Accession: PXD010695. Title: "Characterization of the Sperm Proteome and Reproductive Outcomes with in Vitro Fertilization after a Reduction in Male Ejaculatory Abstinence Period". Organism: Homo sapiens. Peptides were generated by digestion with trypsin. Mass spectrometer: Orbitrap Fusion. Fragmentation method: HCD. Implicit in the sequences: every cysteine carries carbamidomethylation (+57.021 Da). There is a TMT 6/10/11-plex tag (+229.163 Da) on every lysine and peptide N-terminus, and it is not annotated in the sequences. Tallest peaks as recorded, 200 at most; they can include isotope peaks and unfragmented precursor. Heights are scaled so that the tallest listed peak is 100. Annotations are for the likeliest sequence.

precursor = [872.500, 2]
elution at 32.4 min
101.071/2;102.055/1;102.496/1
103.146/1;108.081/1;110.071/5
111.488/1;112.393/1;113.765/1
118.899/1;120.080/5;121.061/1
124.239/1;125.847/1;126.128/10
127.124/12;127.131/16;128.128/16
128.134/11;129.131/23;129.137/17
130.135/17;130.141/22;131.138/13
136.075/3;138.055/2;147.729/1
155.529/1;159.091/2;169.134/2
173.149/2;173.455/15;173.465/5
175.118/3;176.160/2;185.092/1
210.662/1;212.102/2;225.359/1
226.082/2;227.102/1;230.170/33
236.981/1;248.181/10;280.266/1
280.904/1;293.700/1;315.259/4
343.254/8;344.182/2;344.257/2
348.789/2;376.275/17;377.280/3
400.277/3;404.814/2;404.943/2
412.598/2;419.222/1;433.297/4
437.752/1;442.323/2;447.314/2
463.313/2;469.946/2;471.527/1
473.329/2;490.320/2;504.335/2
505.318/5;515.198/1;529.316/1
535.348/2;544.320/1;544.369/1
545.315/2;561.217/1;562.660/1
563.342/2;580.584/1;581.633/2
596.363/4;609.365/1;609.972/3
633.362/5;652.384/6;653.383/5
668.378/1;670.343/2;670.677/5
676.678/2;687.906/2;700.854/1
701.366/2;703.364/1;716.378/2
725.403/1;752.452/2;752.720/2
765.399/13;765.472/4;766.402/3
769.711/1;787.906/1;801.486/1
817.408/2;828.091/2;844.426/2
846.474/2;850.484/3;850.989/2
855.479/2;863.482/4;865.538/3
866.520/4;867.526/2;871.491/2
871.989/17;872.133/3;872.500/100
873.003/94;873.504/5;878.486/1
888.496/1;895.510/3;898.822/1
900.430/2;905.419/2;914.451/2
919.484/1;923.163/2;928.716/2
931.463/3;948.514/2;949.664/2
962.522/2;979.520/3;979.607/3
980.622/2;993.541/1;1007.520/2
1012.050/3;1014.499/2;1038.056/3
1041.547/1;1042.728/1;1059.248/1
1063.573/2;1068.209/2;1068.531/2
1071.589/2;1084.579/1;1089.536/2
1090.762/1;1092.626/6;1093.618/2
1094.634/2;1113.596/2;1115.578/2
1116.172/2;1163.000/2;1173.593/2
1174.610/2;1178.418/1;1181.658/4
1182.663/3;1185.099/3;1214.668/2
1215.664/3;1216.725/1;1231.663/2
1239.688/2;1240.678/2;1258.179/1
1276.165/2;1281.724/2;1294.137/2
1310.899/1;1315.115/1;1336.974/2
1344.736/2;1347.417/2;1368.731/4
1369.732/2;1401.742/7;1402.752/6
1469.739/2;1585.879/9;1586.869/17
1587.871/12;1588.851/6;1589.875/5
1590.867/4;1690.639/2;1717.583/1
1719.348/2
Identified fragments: y1 +K = 376.28, y2 +E = 505.32, y3 +F = 652.38, y4 +I = 765.47, y5 +T = 866.52, y6 +I = 979.61, y8 +SD = 1181.66, y9 +Y = 1344.74, y10 +G = 1401.74, y10++ = 701.37, b1 +L = 343.25, b2 +G = 400.28, b3 +Y = 563.34, b5 +SD = 765.40, b6 +I = 878.49, b7 +T = 979.52, b8 +I = 1092.63, b9 +F = 1239.69, b10 +E = 1368.73, a1 = 315.26, a3 = 535.35, a6 = 850.48, parent-H2O++ = 863.48, parent++ = 872.50, imm. E = 102.06, imm. F = 120.08, imm. Y = 136.08, cleaved tag = 230.17, tag reporter = 126.13, tag reporter = 127.12, tag reporter = 127.13, tag reporter = 128.13, tag reporter = 128.13, tag reporter = 129.13, tag reporter = 129.14, tag reporter = 130.14, tag reporter = 130.14, tag reporter = 131.14, b1 iso1 = 344.26, y1 iso1 = 377.28, y3 iso1 = 653.38, b5 iso1 = 766.40, y5 iso1 = 867.53, parent++ iso1 = 873.00, parent++ iso2 = 873.50, y8 iso1 = 1182.66, b10 iso1 = 1369.73, y10 iso1 = 1402.75
Assignment: LGYSDITIFEK (prob. 99%)
Molecular formula: C76[13C]8H132N14[15N]2O23 | Theoretical neutral mass: 1742.9860 Da | Intensity explained: 61% | Bonds covered: 9 of 10 | Measured neutral mass: 1742.985 Da